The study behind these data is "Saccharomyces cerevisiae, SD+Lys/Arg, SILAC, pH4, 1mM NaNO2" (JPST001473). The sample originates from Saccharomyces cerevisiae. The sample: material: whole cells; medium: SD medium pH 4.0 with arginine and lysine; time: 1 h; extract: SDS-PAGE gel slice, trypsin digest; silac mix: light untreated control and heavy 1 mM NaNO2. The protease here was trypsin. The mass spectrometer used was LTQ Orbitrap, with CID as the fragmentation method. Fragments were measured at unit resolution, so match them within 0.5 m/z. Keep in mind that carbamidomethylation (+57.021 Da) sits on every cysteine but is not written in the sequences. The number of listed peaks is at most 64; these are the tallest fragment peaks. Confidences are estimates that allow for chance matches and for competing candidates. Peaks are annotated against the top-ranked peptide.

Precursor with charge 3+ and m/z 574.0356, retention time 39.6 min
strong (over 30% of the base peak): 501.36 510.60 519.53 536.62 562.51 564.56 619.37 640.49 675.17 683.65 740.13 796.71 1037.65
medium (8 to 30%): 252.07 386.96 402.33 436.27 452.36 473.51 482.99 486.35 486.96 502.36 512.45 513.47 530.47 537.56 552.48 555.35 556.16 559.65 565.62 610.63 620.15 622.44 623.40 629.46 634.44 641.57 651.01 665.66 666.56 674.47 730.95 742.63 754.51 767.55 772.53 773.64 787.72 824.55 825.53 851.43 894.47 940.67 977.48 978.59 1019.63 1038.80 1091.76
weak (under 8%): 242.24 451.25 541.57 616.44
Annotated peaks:
- 402.33: y3
- 501.36: y4
- 629.46: y5
- 742.63: y6
- 940.67: y8
- 1037.65: y9
- 519.53: y9^2
- 619.37: y11^2
- 683.65: y12^2
- 740.13: y13^2
- 796.71: y14^2
- 242.24: b2
- 978.59: b9
- 1091.76: b10
- 651.01: b12-H2O^2
- 610.63: b11^2 or y11-H2O^2
- 502.36: y4+i
- 1038.80: y9+i
Best match: KLIQSLPPTLKVNRL
Conf.: 0.99
Chemical formula: C79H142N22O20 | Theoretical neutral mass: 1719.0771 Da | Precursor error: +4.6 ppm | Protein match: Large ribosomal subunit protein eL38 (RPL38, P49167) | Residues: 64-78 | Residues the ladder does not order: S5-L6, P8-T9, N13-L15